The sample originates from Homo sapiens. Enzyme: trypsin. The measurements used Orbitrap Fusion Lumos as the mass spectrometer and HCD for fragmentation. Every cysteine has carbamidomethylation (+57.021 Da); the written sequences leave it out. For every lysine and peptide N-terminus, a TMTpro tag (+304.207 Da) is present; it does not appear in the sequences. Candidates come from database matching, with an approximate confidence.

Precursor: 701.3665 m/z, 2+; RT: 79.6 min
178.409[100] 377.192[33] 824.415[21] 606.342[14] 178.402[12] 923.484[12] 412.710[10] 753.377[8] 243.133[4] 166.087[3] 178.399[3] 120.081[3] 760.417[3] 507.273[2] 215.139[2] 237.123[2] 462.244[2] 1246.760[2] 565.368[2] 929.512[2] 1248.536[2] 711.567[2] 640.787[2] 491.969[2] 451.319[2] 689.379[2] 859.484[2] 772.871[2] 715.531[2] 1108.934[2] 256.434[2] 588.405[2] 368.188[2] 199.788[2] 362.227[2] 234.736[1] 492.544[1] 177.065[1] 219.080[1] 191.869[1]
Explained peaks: 166.087 = y1 +F | 237.123 = y2 +A | 507.273 = b2 +DS | 606.342 = b3 +V | 753.377 = b4 +M[Oxidation] | 824.415 = b5 +A | 923.484 = b6 +V | 689.379 = b4-CH4SO | 760.417 = b5-CH4SO | 859.484 = b6-CH4SO | 120.081 = F immonium
Potential peptides:
  DSVM[Oxidation]AVLEAF (confidence 0.99)
Modifications: oxidation on M4 | Calculated monoisotopic mass: 1400.7182 Da | Precursor mass error: +0.2 ppm | Share of listed intensity explained: 26% | Bond coverage: 7 of 9 | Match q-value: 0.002 | Protein match: Serine/threonine-protein kinase mTOR (MTOR, P42345) | Location: 2412-2421 | Neutral mass: 1400.718 Da | Peptide ends: one end was not made by the enzyme | Order not shown by the fragments: D1-S2, L7-E8